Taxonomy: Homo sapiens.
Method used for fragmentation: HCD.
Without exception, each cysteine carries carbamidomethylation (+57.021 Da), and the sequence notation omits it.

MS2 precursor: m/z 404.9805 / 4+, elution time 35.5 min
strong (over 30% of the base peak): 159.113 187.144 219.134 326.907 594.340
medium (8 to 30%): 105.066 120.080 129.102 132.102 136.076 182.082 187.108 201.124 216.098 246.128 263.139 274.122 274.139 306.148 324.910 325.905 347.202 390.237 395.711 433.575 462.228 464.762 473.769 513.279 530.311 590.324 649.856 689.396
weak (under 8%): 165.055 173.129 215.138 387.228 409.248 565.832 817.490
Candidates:
1) TISQGAIEKVKDATR (0.99)
Modified residues: none
Precursor mass error: +2.2 ppm
Backbone bonds with an ion: 10 of 14
Protein: Carbamoyl-phosphate synthase [ammonia], mitochondrial (CPS1, P31327)
Neutral mass: 1615.893 Da
Peaks accounted for: a2 187.144, y11^2 594.340, y5 590.324, y8^2 473.769, y6 689.396, y12-NH3^2 649.856, y9^2 530.311, y4 462.228, y3 347.202, b9^2 464.762, b2 215.138, y7^2 409.248, y7 817.490, y10^2 565.832